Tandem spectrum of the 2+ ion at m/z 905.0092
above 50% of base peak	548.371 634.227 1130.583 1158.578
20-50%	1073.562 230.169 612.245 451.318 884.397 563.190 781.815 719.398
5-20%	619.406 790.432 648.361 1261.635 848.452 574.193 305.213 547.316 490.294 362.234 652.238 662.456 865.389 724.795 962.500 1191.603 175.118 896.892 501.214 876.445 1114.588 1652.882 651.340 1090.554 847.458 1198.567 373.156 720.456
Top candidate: (+304.21)-GQGTAAGNQTAPK(+304.21)
Chance of being right: 99%
Formula: C64[13C]14H131N19[15N]4O25 | Monoisotopic mass: 1808.0038 Da | Precursor error: +0.1 ppm | Matched intensity: 33% | Bond coverage: 11 of 12 | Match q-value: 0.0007 | Taxon: Mus musculus | Neutral mass: 1808.004 Da | Order not fixed by the main ion series: N8-Q9
Marked peaks:
548.371: y2
451.318: y1
719.398: b5
619.406: y3
790.432: b6
648.361: b4
1261.635: b11
305.213: intact tag
547.316: b3
490.294: b2
362.234: b1
847.458: b7
720.456: y4

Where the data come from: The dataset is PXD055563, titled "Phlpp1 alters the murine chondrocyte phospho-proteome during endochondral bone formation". This one is from Mus musculus. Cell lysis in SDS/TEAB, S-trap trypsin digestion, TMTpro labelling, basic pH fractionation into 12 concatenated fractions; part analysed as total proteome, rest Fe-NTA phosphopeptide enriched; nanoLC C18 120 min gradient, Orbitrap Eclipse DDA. The sample: material: chondrocytes; extract: total protein (unenriched); fraction: 03. The enzyme used for digestion was trypsin.